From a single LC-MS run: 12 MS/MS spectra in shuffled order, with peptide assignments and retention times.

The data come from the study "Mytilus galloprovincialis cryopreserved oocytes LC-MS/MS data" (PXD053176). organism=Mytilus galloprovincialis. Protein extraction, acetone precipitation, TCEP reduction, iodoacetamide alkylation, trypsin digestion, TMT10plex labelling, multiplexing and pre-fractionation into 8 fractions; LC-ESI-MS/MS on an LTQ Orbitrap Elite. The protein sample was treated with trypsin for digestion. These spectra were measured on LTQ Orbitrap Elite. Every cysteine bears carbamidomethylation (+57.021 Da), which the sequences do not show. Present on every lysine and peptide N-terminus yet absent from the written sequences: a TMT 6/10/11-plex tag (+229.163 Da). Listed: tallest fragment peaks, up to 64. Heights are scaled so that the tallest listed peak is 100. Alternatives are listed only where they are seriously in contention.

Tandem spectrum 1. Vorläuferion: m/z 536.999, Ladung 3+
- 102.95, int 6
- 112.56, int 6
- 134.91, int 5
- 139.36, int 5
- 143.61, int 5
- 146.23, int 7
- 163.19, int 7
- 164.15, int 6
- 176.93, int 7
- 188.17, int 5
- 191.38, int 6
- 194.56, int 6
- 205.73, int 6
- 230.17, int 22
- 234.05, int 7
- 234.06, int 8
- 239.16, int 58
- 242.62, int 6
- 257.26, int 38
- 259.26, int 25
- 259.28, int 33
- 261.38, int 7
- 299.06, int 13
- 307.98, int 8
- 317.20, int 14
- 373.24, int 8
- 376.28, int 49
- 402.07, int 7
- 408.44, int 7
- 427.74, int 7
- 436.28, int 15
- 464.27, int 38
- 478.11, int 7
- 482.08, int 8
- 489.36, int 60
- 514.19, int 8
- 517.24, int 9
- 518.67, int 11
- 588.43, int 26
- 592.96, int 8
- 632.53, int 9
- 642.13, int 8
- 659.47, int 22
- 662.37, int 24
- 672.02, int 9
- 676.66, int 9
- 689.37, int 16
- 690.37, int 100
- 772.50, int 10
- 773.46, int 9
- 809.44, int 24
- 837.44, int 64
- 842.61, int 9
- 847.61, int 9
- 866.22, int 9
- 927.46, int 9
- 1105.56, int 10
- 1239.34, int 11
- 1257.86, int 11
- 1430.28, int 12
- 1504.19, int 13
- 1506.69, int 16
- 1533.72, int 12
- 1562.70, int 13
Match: SFPEFLAVIK
How sure: secure, 99%
Not ruled out: -
Identified fragments:
y1+ +K 376.28
y2+ +I 489.36
y3+ +V 588.43
y4+ +A 659.47
b1+ +S 317.20
b2+ +F 464.27
b4+ +PE 690.37
b5+ +F 837.44
a2+ 436.28
a4+ 662.37
a5+ 809.44
whole tag 230.17
Retention time: 174.5 min

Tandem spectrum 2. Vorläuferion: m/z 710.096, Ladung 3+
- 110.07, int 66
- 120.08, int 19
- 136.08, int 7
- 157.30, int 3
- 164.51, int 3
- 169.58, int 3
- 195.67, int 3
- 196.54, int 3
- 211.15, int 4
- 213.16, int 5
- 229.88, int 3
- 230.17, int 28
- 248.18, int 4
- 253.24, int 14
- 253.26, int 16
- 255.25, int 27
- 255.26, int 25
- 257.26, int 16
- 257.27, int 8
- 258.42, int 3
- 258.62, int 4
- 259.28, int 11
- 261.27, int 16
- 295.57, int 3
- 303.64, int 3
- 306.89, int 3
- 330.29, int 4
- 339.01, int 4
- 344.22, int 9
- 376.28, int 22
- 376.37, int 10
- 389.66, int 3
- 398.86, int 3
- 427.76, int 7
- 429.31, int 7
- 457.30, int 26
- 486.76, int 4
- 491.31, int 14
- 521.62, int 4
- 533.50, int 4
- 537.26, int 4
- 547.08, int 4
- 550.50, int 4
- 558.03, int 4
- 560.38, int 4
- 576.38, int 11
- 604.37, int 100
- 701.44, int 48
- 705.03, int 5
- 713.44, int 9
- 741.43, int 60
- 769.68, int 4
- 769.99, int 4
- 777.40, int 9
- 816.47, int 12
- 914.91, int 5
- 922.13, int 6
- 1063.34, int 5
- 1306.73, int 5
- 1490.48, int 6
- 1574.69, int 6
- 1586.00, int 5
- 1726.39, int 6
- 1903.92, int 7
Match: NIFHLVFIVDPLDK
How sure: secure, 99%
Not ruled out: -
Identified fragments:
y1+ +K 376.28
y2+ +D 491.31
y4+ +PL 701.44
y5+ +D 816.47
b1+ +N 344.22
b2+ +I 457.30
b3+ +F 604.37
b4+ +H 741.43
b5++ +L 427.76
a2+ 429.31
a3+ 576.38
a4+ 713.44
PL internal 211.15
LV internal 213.16
imm H 110.07
imm F 120.08
whole tag 230.17
Retention time: 188.4 min

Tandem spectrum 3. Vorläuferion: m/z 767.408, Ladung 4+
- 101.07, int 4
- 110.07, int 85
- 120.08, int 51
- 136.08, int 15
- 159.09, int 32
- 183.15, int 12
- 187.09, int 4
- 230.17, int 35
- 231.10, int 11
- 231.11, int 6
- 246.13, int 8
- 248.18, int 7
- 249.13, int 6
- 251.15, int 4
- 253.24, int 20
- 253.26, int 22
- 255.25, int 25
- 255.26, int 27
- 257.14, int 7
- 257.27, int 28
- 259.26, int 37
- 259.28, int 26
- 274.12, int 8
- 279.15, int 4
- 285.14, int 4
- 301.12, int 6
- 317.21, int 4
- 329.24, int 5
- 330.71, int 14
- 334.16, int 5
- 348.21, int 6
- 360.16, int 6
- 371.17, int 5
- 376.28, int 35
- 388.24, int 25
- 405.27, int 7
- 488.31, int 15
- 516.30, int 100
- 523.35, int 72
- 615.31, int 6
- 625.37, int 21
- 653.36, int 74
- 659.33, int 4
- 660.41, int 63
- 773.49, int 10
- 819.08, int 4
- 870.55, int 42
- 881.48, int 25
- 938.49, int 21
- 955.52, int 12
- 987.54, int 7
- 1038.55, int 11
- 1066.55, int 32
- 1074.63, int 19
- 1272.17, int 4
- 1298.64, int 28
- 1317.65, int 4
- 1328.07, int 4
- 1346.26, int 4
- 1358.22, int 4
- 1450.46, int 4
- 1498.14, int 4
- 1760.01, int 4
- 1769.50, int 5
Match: SAQHIDGQYSWFTEIGFPIHFK
How sure: secure, 99%
Not ruled out: -
Identified fragments:
y1+ +K 376.28
y2+ +F 523.35
y3+ +H 660.41
y3++ 330.71
y4+ +I 773.49
y5+ +P 870.55
y7+ +GF 1074.63
b1+ +S 317.21
b2+ +A 388.24
b3+ +Q 516.30
b4+ +H 653.36
b6+ +ID 881.48
b7+ +G 938.49
b8+ +Q 1066.55
b9++ +Y 615.31
b10-H2O+ 1298.64
a3+ 488.31
a4+ 625.37
a8+ 1038.55
TE internal 231.10
FT-H2O internal 231.11
SW-CO internal 246.13
FT internal 249.13
HI internal 251.15
HF-CO internal 257.14
SW internal 274.12
HF internal 285.14
DGQ internal 301.12
WF internal 334.16
PIH internal 348.21
imm Q 101.07
imm H 110.07
imm F 120.08
imm Y 136.08
imm W 159.09
whole tag 230.17
Retention time: 167.9 min

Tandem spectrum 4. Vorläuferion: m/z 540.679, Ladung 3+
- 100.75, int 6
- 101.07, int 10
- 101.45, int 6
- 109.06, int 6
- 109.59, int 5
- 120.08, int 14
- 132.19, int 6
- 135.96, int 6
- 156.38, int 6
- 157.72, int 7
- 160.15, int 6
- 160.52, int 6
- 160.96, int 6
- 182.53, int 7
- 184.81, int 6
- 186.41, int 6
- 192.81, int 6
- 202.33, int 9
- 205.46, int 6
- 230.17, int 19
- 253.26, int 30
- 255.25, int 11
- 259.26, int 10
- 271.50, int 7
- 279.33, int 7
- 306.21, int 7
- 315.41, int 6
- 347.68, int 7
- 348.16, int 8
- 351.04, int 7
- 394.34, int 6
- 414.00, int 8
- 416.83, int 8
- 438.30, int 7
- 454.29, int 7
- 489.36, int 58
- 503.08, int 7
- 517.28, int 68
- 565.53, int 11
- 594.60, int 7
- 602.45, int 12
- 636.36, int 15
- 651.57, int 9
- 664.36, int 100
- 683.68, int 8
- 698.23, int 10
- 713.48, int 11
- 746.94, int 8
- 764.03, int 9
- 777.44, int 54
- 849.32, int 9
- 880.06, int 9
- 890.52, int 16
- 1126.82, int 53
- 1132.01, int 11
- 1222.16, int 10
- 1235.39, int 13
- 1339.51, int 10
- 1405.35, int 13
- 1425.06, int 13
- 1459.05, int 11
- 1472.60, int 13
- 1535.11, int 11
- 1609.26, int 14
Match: SAEFLLQLLK
How sure: secure, 99%
Not ruled out: -
Identified fragments:
y2+ +LK 489.36
y3+ +L 602.45
b3+ +SAE 517.28
b4+ +F 664.36
b5+ +L 777.44
b6+ +L 890.52
y4-NH3+ 713.48
a4+ 636.36
imm Q 101.07
imm F 120.08
whole tag 230.17
Retention time: 189.2 min

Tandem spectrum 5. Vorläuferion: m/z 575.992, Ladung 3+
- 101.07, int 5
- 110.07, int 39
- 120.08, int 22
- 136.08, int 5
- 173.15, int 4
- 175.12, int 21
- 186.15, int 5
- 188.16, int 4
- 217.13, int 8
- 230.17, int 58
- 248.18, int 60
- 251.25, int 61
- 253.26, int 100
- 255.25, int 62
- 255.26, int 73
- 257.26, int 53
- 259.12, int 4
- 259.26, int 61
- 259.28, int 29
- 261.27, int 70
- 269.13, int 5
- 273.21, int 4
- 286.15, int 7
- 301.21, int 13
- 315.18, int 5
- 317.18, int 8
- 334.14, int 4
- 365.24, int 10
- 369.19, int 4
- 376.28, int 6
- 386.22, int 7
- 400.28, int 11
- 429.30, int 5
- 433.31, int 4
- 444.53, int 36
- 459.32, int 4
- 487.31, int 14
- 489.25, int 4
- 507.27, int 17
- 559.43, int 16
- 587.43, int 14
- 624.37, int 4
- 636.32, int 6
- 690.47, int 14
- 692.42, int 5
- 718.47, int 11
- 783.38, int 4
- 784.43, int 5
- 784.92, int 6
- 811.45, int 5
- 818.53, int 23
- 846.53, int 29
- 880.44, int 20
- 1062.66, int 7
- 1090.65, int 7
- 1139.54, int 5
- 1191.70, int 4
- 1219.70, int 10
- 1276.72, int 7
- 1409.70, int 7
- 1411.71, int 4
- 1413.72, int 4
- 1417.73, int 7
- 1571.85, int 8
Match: KMQPFEGFQR
How sure: secure, 99%
Not ruled out: -
Identified fragments:
y1+ +R 175.12
y4+ +GFQ 507.27
y5+ +E 636.32
y6+ +F 783.38
y7+ +P 880.44
y9+ +MQ 1139.54
b1+ +K 587.43
b2+ +M 718.47
b3+ +Q 846.53
b5+ +PF 1090.65
b6+ +E 1219.70
b7+ +G 1276.72
y2-NH3+ 286.15
a1+ 559.43
a2+ 690.47
a3+ 818.53
a5+ 1062.66
a6+ 1191.70
FEG internal 334.14
imm Q 101.07
imm F 120.08
whole tag 230.17
Retention time: 101.0 min

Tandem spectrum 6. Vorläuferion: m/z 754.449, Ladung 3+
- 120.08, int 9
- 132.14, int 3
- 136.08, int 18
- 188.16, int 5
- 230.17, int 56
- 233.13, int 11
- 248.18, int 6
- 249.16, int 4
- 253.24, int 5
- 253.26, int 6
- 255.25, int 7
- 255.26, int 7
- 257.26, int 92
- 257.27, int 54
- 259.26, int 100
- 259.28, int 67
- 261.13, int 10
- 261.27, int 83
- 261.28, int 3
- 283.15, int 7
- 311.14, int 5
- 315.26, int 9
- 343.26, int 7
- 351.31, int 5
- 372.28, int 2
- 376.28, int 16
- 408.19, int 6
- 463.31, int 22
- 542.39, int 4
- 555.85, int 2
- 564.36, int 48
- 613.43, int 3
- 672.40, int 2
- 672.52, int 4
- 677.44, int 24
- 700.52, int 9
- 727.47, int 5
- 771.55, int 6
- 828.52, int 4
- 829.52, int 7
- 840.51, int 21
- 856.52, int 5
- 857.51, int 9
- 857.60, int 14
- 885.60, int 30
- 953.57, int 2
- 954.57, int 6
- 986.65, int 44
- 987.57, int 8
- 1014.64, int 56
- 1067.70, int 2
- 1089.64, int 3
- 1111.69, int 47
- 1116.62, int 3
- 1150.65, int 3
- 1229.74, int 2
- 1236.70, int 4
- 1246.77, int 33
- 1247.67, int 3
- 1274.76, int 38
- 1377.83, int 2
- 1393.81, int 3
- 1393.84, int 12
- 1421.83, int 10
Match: IKANEPYFYITSK
How sure: secure, 99%
Not ruled out: -
Identified fragments:
y1+ +K 376.28
y2+ +S 463.31
y3+ +T 564.36
y4+ +I 677.44
y5+ +Y 840.51
y6+ +F 987.57
y7+ +Y 1150.65
b1+ +I 343.26
b2+ +K 700.52
b3+ +A 771.55
b4+ +N 885.60
b5+ +E 1014.64
b6+ +P 1111.69
b7+ +Y 1274.76
b8+ +F 1421.83
a1+ 315.26
a2+ 672.52
a5+ 986.65
a7+ 1246.77
a8+ 1393.84
PYF internal 408.19
KANE internal 672.40
imm F 120.08
imm Y 136.08
whole tag 230.17
Retention time: 125.4 min

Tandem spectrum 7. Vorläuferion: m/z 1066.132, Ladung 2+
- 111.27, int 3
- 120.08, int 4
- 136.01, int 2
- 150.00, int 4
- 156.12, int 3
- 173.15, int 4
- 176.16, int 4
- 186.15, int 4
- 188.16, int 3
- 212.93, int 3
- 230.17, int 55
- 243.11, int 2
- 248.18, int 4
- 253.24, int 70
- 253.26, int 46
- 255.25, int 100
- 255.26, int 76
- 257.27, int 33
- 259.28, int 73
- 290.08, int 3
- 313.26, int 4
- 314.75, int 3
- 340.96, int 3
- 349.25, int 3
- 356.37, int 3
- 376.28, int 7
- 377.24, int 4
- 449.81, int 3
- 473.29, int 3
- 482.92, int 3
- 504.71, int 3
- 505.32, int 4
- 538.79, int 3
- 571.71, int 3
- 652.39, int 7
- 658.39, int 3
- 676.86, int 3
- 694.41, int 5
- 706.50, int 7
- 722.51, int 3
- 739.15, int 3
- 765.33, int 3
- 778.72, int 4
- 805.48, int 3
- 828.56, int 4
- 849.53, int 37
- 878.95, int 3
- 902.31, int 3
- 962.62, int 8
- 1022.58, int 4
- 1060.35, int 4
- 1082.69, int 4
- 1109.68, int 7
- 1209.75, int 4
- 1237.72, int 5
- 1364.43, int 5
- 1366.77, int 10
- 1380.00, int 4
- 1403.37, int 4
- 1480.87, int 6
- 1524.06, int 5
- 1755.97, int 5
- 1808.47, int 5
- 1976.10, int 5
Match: FKDIFQEIFEK
How sure: secure, 99%
Not ruled out: -
Identified fragments:
y1+ +K 376.28
y2+ +E 505.32
y3+ +F 652.39
y6+ +QEI 1022.58
b1+ +F 377.24
b3+ +KD 849.53
b4+ +I 962.62
b5+ +F 1109.68
b6+ +Q 1237.72
b7+ +E 1366.77
b10+ +IFE 1755.97
a1+ 349.25
a2+ 706.50
a6+ 1209.75
imm F 120.08
whole tag 230.17
Retention time: 179.7 min

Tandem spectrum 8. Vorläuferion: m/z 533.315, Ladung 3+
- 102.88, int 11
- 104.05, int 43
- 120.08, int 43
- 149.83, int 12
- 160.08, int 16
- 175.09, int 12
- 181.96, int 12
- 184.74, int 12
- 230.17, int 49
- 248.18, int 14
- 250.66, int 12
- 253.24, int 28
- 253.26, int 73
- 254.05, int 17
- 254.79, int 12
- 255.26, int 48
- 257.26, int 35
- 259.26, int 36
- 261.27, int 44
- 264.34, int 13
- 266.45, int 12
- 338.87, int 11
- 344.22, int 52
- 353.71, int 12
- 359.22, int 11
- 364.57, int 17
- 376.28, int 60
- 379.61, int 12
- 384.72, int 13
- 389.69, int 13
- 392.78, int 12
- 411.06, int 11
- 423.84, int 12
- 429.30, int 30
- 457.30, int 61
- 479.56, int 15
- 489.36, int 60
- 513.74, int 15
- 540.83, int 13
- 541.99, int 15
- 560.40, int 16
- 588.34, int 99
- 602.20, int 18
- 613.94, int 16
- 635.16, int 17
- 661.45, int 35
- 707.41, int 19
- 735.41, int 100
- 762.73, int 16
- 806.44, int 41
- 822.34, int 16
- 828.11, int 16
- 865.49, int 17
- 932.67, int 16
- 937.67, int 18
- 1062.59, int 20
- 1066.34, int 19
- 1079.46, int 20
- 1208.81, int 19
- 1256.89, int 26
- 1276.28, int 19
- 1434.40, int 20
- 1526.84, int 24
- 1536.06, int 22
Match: NIMFAMTAIK
How sure: secure, 99%
Not ruled out: -
Identified fragments:
y1+ +K 376.28
y2+ +I 489.36
y3+ +A 560.40
y4+ +T 661.45
b1+ +N 344.22
b2+ +I 457.30
b3+ +M 588.34
b4+ +F 735.41
b5+ +A 806.44
a2+ 429.30
a4+ 707.41
imm M 104.05
imm F 120.08
whole tag 230.17
Retention time: 156.1 min

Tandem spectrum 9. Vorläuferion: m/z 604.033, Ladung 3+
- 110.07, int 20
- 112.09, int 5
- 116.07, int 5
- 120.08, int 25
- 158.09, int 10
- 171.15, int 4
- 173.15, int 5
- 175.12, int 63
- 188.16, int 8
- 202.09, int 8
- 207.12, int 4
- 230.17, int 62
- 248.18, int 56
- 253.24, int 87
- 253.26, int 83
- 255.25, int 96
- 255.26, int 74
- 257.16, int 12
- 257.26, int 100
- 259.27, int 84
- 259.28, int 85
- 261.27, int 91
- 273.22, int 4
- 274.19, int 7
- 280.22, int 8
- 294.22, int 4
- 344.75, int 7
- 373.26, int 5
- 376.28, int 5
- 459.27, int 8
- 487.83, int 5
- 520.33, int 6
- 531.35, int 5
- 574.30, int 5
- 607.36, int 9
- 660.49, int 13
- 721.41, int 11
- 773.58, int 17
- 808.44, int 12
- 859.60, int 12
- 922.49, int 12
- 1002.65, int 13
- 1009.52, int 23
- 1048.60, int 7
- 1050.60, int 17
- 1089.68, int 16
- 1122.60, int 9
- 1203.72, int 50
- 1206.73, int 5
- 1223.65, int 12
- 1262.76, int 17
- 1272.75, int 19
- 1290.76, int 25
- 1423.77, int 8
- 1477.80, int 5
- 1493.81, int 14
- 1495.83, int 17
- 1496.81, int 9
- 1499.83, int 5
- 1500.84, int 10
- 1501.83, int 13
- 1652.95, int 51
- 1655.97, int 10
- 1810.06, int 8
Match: KTLSNSNSFVVR
How sure: probable, 90%
Not ruled out: -
Identified fragments:
y1+ +R 175.12
y2+ +V 274.19
y3+ +V 373.26
y4+ +F 520.33
y5+ +S 607.36
y6+ +N 721.41
y7+ +S 808.44
y8+ +N 922.49
y9+ +S 1009.52
y10+ +L 1122.60
y11+ +T 1223.65
b1++ +K 294.22
b2++ +T 344.75
b5+ +LSN 1002.65
b6+ +S 1089.68
b7+ +N 1203.72
b8+ +S 1290.76
y1-NH3+ 158.09
y2-NH3+ 257.16
b8-H2O+ 1272.75
a2+ 660.49
a3+ 773.58
a8+ 1262.76
imm R-NH3 112.09
imm F 120.08
whole tag 230.17
Retention time: 88.7 min

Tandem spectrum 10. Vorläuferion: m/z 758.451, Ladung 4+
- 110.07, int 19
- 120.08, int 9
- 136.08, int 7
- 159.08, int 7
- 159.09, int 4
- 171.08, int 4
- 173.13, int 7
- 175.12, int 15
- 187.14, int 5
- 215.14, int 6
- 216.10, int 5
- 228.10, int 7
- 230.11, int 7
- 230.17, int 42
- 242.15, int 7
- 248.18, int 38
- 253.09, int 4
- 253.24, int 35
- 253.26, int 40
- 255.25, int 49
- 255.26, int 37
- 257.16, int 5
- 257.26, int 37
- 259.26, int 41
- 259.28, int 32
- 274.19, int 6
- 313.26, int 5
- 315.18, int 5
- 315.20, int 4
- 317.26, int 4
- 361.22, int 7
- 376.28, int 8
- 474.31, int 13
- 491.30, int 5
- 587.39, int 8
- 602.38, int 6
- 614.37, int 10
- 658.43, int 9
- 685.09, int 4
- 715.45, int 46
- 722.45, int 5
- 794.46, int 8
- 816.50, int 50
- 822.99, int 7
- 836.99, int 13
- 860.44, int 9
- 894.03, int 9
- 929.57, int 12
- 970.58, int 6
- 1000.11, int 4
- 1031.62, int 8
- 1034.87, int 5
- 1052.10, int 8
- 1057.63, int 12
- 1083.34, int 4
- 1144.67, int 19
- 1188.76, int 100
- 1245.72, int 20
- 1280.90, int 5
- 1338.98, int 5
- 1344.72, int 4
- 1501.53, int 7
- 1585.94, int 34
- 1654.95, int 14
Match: KKEDPWNSITSGALTGAILSVR
How sure: secure, 99%
Not ruled out: -
Identified fragments:
y1+ +R 175.12
y2+ +V 274.19
y3+ +S 361.22
y4+ +L 474.31
y5+ +I 587.39
y6+ +A 658.43
y7+ +G 715.45
y8+ +T 816.50
y9+ +L 929.57
y11+ +GA 1057.63
y12+ +S 1144.67
y13+ +T 1245.72
b4+ 1188.76
b6+++ +PW 491.30
b7+ +N 1585.94
b8++ +S 836.99
y2-NH3+ 257.16
b8-H2O+ 1654.95
TG internal 159.08
IT-CO internal 187.14
IT internal 215.14
SGA internal 216.10
TGA internal 230.11
GAL internal 242.15
imm W 159.09
whole tag 230.17
Retention time: 150.4 min

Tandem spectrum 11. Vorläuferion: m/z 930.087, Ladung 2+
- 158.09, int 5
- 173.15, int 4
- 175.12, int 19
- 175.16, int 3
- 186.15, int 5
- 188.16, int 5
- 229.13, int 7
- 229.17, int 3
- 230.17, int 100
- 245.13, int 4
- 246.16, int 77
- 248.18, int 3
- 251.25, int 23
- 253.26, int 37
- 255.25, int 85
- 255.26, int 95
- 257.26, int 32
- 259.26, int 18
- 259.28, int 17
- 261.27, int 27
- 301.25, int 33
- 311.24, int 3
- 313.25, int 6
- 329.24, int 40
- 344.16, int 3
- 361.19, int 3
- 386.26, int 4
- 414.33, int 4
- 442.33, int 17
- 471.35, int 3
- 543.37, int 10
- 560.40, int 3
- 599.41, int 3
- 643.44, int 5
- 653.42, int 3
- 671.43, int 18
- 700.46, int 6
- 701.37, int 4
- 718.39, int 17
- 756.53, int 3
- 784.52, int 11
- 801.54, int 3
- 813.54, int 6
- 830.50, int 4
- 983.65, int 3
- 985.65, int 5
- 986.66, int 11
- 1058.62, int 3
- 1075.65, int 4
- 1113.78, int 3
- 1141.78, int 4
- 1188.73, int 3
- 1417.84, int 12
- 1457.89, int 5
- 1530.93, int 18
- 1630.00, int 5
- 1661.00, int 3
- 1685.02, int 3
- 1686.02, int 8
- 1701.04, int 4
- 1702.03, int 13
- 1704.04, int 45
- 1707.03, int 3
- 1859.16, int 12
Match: VITQLKPFLDAR
How sure: secure, 99%
Not ruled out: -
Identified fragments:
y1+ +R 175.12
y2+ +A 246.16
y3+ +D 361.19
y6+ +PFL 718.39
y7+ +K 1075.65
y8+ +L 1188.73
y10+ +TQ 1417.84
y11+ +I 1530.93
b1+ +V 329.24
b2+ +I 442.33
b3+ +T 543.37
b4+ +Q 671.43
b5+ +L 784.52
b6+ +K 1141.78
y1-NH3+ 158.09
y2-NH3+ 229.13
y3-NH3+ 344.16
y6-NH3+ 701.37
y7-NH3+ 1058.62
b4-H2O+ 653.42
a1+ 301.25
a2+ 414.33
a4+ 643.44
a5+ 756.53
a6+ 1113.78
precursor+ 1859.16
QLK internal 599.41
TQLK internal 700.46
whole tag 230.17
Retention time: 138.7 min

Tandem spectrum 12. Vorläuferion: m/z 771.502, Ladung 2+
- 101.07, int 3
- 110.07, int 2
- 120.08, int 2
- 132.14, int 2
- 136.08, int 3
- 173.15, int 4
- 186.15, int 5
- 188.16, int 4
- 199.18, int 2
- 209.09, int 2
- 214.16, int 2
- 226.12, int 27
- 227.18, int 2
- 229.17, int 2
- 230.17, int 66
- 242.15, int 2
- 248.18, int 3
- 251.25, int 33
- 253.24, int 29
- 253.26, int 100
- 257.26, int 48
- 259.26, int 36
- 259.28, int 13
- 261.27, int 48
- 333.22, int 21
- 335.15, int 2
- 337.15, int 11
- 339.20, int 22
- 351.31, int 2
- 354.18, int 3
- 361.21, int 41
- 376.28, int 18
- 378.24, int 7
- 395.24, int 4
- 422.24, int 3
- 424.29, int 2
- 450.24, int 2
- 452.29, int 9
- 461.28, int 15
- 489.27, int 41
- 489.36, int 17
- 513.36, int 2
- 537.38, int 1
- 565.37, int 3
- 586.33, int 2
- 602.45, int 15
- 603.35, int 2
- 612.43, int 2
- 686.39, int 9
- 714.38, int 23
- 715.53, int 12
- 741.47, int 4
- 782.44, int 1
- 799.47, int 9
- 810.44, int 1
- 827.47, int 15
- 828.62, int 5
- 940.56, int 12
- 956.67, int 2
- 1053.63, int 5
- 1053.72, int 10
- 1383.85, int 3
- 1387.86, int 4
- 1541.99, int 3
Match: MQPQIILLK
How sure: secure, 99%
Not ruled out: -
Identified fragments:
y1+ +K 376.28
y2+ +L 489.36
y3+ +L 602.45
y4+ +I 715.53
y5+ +I 828.62
y6+ +Q 956.67
y7+ +P 1053.72
b1+ +M 361.21
b2+ +Q 489.27
b3+ +P 586.33
b4+ +Q 714.38
b5+ +I 827.47
b6+ +I 940.56
b7+ +L 1053.63
b5-NH3+ 810.44
a1+ 333.22
a2+ 461.28
a4+ 686.39
a5+ 799.47
precursor+ 1541.99
PQI internal 339.20
QPQ internal 354.18
PQII internal 452.29
PQIIL internal 565.37
imm Q 101.07
whole tag 230.17
Retention time: 143.8 min